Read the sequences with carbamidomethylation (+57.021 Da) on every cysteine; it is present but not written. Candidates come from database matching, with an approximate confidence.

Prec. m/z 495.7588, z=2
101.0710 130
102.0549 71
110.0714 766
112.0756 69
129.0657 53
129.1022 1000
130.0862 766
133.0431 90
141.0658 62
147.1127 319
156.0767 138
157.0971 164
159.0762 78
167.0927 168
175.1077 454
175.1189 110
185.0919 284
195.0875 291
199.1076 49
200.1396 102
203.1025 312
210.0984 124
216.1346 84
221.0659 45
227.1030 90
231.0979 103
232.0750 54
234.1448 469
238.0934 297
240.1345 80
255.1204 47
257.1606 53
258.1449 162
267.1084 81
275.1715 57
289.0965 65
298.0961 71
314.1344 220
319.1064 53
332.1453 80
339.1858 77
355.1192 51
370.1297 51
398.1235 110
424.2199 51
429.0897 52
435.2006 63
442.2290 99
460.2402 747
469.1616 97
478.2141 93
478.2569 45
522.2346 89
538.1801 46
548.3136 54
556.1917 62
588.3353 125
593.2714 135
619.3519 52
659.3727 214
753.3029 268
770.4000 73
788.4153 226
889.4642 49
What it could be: {"TTEAKPESK": 0.99}
Mods: none | Elemental formula: C41H71N11O17 | Monoisotopic mass: 989.5029 Da | Mass error: +0.1 ppm | Share of listed intensity explained: 56% | Bonds covered: 7 of 8 | Protein: E3 ubiquitin-protein ligase UBR5 (UBR5, O95071) | Protein positions: 591-599 | Taxon: Homo sapiens | Measured neutral mass: 989.503 Da
Matched peaks: 147.1127 y1, 234.1448 y2, 460.2402 y4, 588.3353 y5, 659.3727 y6, 788.4153 y7, 889.4642 y8, 203.1025 b2, 332.1453 b3, 129.1022 y1-18, 130.0862 y1-17, 216.1346 y2-18, 442.2290 y4-18, 770.4000 y7-18, 185.0919 b2-18, 314.1344 b3-18, 175.1077 a2, 199.1076 int PE-28, 200.1396 int AK, 227.1030 int PE, 231.0979 int TE, 102.0549 E immonium

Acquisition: In terms of species, the sample is from Homo sapiens. The sample was digested using trypsin. Fragmentation = HCD.